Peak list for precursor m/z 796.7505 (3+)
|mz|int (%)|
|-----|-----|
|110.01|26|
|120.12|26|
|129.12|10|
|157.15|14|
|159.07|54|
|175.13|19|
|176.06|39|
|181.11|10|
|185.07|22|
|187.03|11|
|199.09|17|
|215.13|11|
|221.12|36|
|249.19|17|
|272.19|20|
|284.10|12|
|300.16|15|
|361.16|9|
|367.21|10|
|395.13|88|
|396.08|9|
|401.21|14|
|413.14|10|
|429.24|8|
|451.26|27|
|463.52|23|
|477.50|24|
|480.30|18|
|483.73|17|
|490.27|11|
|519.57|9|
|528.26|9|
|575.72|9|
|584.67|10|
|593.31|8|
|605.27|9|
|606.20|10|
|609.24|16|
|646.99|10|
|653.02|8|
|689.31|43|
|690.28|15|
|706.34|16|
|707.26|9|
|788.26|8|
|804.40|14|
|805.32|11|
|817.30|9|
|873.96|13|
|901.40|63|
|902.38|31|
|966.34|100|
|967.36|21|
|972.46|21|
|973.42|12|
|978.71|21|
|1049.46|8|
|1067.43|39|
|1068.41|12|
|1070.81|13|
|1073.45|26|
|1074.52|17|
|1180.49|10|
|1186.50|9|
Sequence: FTPSPLHDGLHLTAPDGSSALVR
Assignment confidence: 99%
Other possibilities: none close
Calculated monoisotopic mass: 2387.2234 Da
Matched intensity: 43%
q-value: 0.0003
Neutral mass: 2387.230 Da
Stretches of unproven order: F1-T2, P3-S4, P5-H11, G17-S19, A20-V22
Interpreted peaks: 175.13 (y1 +R); 689.31 (y7); 804.40 (y8 +D); 901.40 (y9 +P); 451.26 (y9²⁺); 972.46 (y10 +A); 1073.45 (y11 +T); 1186.50 (y12 +L); 978.71 (y19²⁺); 1070.81 (y21²⁺ +PS); 249.19 (b2 +FT); 966.34 (b19²⁺); 221.12 (a2); 528.26 (y5-NH3 or y11-H2O²⁺); 110.01 (immonium H); 120.12 (immonium F); 690.28 (y7 M+1); 902.38 (y9 M+1); 973.42 (y10 M+1); 1074.52 (y11 M+1)

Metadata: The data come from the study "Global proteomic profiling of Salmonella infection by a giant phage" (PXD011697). Sample origin: Salmonella phage SPN3US. Proteins were digested with trypsin. Spectrometer: Orbitrap Fusion Lumos. MS2 resolution: low (0.5 m/z tolerance).